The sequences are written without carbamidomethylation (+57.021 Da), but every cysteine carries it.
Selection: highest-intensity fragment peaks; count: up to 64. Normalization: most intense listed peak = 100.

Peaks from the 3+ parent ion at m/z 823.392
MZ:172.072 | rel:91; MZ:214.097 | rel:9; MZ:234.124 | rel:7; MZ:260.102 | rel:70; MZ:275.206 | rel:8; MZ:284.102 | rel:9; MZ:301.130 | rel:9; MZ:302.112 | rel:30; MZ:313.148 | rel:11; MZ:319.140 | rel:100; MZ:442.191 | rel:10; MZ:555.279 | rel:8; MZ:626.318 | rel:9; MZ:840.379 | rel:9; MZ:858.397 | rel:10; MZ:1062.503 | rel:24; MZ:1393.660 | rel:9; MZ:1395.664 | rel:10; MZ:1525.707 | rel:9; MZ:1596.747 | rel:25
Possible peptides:
1. NGFPAGSELAMTMVEQECQIKK	60%
Measured neutral mass: 2467.154 Da
Marked peaks:
319.140 b3
172.072 b2
302.112 b3-17
313.148 internal PAGS
442.191 internal PAGSE
1393.660 y11
301.130 b3-18
555.279 internal PAGSEL
275.206 y2

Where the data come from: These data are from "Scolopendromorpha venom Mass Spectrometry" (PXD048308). Sample conditions: organism: Hemiscolopendra marginata; material: whole venom; extract: tryptic digest with spiked E. coli protein standards. Proteins were digested with trypsin. The instrument used was Q Exactive HF.